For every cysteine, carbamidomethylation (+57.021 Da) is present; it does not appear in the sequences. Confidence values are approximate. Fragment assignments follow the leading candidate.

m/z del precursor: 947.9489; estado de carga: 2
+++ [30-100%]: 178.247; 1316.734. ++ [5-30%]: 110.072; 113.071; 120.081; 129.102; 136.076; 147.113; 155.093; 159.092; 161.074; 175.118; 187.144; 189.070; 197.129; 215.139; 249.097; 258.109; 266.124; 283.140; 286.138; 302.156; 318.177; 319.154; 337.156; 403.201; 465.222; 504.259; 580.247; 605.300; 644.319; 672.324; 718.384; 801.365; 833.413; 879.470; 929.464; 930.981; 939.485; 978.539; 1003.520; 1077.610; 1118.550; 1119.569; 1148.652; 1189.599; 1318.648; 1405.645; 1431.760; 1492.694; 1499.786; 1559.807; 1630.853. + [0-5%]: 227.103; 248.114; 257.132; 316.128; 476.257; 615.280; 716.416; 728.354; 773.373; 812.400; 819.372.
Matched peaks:
504.259 y4
605.300 y5
718.384 y6
1003.520 y9
833.413 y7
1189.599 y11
318.177 y3
129.102 y1-H2O
189.070 b2
1405.645 y13
1118.550 y10
1492.694 y14
161.074 a2
159.092 imm(W)
1318.648 y12
147.113 y1
302.156 b3
403.201 b4
929.464 y8-NH3
286.138 internal DGL
Sequence: GMLTSSEADGLDLTWGNK
Probability correct: 99%
Formula: C80H127N21O30S | Error: +2.9 ppm | Matched intensity: 31% | Bonds covered: 14 of 17 | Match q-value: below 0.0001 | Precursor neutral mass: 1893.883 Da

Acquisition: The origin of the sample is Moorella thermoacetica ATCC 39073. Conditions of this sample: strain: ATCC 39073. The protease used was trypsin. Peptides were fragmented with HCD and the spectra were recorded on Orbitrap Fusion Lumos.